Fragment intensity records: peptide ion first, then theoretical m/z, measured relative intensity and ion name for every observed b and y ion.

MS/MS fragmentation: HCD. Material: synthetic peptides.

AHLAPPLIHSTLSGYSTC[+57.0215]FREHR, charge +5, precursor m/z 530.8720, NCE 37
175.119	48	y1
209.103	82	b2
245.642	4	b5++
294.169	6	b6++
312.178	38	y2
322.187	55	b3
393.224	54	b4
441.220	7	y3
452.714	14	y6++
475.782	7	b9++
490.277	13	b5
503.238	27	y7++
519.298	9	b10++
546.754	100	y8++
628.285	21	y9++
656.796	19	y10++
700.312	15	y11++
700.414	7	b7
813.498	12	b8

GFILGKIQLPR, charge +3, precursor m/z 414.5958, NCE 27
175.119	1	y1
205.097	17	b2
272.172	6	y2
313.703	1	y5++
318.181	11	b3
377.750	11	y6++
385.256	6	y3
406.261	64	y7++
431.265	1	b4
462.803	100	y8++
513.314	17	y4
519.345	66	y9++
626.398	19	y5
754.493	2	y6
811.515	12	y7
924.599	1	y8

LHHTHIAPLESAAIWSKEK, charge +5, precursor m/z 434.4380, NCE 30
147.113	16	y1
245.132	1	b4++
251.150	22	b2
270.817	1	b7+++
276.155	12	y2
303.168	1	b8+++
313.662	22	b5++
339.184	7	y5++
340.522	1	y9+++
370.204	36	b6++
383.536	1	y10+++
388.209	6	b3
395.727	10	y6++
404.250	11	y3
405.722	100	b7++
421.231	1	y11+++
431.245	21	y7++
454.248	39	b8++
466.764	11	y8++
489.257	7	b4
491.282	40	y4
510.280	24	y9++
510.791	22	b9++
574.801	3	y10++
575.312	8	b10++
594.325	2	y16+++
626.316	36	b5
677.362	90	y5
739.400	9	b6
790.446	22	y6
810.437	32	b7
861.483	16	y7
932.520	3	y8
1019.552	2	y9
1020.574	1	b9

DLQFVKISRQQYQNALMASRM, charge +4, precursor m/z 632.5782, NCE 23
150.058	10	y1
229.118	7	b2
298.138	15	y5++
354.680	9	y6++
357.177	4	b3
393.191	11	y3
464.229	45	y4
545.626	7	b13+++
583.641	31	b14+++
595.269	100	y5
603.314	3	b5
607.320	71	b15+++
645.015	3	b16+++
672.375	3	b11++
708.353	31	y6
724.379	1	y18+++
753.907	4	b12++
779.390	2	y7
793.418	3	b20+++
817.936	13	b13++
874.958	35	b14++
893.433	4	y8
910.476	66	b15++
967.018	27	b16++